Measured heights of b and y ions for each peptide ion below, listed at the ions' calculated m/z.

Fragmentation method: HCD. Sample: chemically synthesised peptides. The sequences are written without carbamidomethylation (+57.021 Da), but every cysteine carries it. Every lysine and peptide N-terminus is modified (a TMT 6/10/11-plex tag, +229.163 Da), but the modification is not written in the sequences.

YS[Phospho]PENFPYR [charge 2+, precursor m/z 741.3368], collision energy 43
175.119 100 y1
338.182 7 y2
393.234 65 b1
435.235 51 y3
560.232 7 b2
582.303 23 y4
696.346 31 y5
786.327 3 b4
825.389 3 y6
900.370 4 b5
922.442 40 y7

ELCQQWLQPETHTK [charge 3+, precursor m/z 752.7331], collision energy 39
307.695 14 y3^2+
358.219 15 y4^2+
359.213 29 b1
376.276 55 y1
422.740 3 y5^2+
471.266 24 y6^2+
472.297 44 b2
477.323 87 y2
614.382 32 y3
632.328 49 b3
715.430 34 y4
760.386 44 b4
844.473 9 y5
888.445 100 b5
890.438 11 b12^2+
941.525 63 y6
1069.584 2 y7
1074.524 23 b6
1187.608 9 b7
1315.667 3 b8

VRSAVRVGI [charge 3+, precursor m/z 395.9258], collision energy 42
132.102 72 y1
189.123 53 y2
243.174 87 b2^2+
286.690 34 b3^2+
288.192 11 y3
322.208 81 b4^2+
329.239 100 b1
371.742 60 b5^2+
429.269 21 y8^2+
444.293 79 y4
543.361 83 y5
572.372 6 b3
614.398 57 y6
643.409 19 b4
701.430 72 y7
742.477 30 b5